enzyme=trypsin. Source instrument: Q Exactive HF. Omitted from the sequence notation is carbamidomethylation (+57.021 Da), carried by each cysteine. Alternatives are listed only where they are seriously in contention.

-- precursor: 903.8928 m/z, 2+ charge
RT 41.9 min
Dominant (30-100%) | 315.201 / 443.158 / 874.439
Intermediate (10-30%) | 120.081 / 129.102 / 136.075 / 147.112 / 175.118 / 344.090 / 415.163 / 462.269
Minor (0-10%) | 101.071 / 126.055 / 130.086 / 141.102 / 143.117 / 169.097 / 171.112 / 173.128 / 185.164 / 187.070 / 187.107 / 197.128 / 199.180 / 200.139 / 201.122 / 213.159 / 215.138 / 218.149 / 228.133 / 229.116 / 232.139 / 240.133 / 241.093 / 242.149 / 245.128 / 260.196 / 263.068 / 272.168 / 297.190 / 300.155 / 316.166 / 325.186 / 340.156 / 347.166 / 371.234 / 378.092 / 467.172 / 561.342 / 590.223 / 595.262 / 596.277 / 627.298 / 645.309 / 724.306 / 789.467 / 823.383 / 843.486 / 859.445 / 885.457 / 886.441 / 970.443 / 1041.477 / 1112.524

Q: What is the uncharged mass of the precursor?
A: Subtract 1.00728 from the m/z and multiply the result by 2: 1805.771 Da.

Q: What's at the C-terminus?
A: K = lysine.

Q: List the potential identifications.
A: AVM(ox)DDFAAFVEKCCK
Assignment confidence: 99%
Other contenders: none close

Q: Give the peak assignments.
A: 147.112 -> y1 +K | 467.172 -> y3 +CC | 595.262 -> y4 +K | 724.306 -> y5 +E | 823.383 -> y6 +V | 970.443 -> y7 +F | 1041.477 -> y8 +A | 1112.524 -> y9 +A | 171.112 -> b2 +AV | 129.102 -> y1-H2O | 130.086 -> y1-NH3 | 415.163 -> b4-H2O | 143.117 -> a2 | 120.081 -> imm(F)

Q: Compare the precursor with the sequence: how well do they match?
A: The expected m/z is 903.8966, making the error -4.2 ppm.

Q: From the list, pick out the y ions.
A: y1, y3, y4, y5, y6, y7, y8 and y9.

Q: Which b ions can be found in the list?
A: b2.